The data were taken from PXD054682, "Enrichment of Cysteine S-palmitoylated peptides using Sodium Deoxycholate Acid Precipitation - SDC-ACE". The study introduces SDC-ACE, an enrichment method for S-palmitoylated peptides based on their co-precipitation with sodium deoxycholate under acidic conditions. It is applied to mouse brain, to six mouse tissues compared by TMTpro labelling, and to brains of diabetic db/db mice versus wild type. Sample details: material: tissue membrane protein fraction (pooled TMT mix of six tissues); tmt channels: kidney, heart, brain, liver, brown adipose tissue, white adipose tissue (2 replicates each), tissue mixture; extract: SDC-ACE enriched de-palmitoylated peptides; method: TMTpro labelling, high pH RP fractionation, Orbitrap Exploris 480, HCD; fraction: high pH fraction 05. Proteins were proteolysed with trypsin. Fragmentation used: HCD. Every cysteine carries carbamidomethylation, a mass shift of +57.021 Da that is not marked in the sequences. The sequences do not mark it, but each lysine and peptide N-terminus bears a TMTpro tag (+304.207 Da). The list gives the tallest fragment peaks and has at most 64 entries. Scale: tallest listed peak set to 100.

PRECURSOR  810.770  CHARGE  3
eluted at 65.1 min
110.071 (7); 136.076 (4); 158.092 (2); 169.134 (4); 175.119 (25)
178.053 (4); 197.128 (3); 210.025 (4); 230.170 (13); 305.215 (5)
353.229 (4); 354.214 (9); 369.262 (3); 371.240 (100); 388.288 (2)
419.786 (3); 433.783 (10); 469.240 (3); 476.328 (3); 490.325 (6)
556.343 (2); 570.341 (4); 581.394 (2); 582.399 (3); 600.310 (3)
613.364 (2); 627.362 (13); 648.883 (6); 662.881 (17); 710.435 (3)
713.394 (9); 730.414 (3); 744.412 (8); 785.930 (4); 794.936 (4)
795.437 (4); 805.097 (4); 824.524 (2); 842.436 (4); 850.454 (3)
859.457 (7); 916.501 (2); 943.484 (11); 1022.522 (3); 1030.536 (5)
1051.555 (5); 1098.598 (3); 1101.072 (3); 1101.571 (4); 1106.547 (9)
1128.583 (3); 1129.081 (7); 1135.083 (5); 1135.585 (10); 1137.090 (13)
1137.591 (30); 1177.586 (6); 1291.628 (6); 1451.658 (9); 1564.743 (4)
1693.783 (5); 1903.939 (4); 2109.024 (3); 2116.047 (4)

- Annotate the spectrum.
  175.119 [y1] | 371.240 [y3] | 600.310 [y5] | 713.394 [y6] | 842.436 [y7] | 943.484 [y8] | 1106.547 [y9] | 1177.586 [y10] | 1291.628 [y11] | 1451.658 [y12] | 1564.743 [y13] | 1693.783 [y14] | 369.262 [b1^2] | 433.783 [b2^2] | 490.325 [b3^2] | 570.341 [b4^2] | 627.362 [b5^2] | 662.881 [b6^2] | 744.412 [b7^2] | 794.936 [b8^2] | 859.457 [b9^2] | 1030.536 [b12^2] | 158.092 [y1-17] | 353.229 [y3-18] | 354.214 [y3-17] | 469.240 [y4-17] | 785.930 [b8-18^2] | 850.454 [b9-18^2] | 805.097 [precursor-17^3] | 169.134 [int(PV-28)] | 197.128 [int(PV)] | 136.076 [immonium Y] | 305.215 [intact tag] | 795.437 [b8^2+i]

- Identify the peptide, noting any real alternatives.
  KEICNAYTELNDPVR - 99%

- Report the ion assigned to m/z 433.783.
  The peak at m/z 433.783 belongs to b2^2, i.e. the first 2 residues (KE), charge 2+.

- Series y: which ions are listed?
  y1, y3, y5, y6, y7, y8, y9, y10, y11, y12, y13 and y14.

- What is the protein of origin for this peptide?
  Lysine--tRNA ligase (Kars1, Q99MN1, Mus musculus), residues 491 to 505.